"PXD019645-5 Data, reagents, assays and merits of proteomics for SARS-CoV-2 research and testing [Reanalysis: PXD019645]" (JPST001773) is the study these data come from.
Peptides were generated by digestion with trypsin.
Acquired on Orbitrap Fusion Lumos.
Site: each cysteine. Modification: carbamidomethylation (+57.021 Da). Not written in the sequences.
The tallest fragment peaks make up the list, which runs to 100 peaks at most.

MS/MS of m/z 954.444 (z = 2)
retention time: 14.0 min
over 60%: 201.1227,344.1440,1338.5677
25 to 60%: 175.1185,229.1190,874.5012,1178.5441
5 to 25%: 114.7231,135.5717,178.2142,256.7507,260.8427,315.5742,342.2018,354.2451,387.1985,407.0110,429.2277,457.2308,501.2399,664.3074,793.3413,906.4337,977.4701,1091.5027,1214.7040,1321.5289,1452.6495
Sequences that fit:
1. DIDLICSNALEYNPDR [0.99]
PTMs: only the fixed ones
Molecular formula: C80H126N22O30S
Bonds covered: 13 of 15
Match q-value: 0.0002
Observed mass: 1906.873 Da
Matched peaks:
175.1185 → y1
201.1227 → a2
229.1190 → b2
342.2018 → int(IDL)
344.1440 → b3
387.1985 → y3
457.2308 → b4
501.2399 → y4
664.3074 → y5
793.3413 → y6
906.4337 → y7
977.4701 → y8
1091.5027 → y9
1178.5441 → y10
1321.5289 → y11-NH3
1338.5677 → y11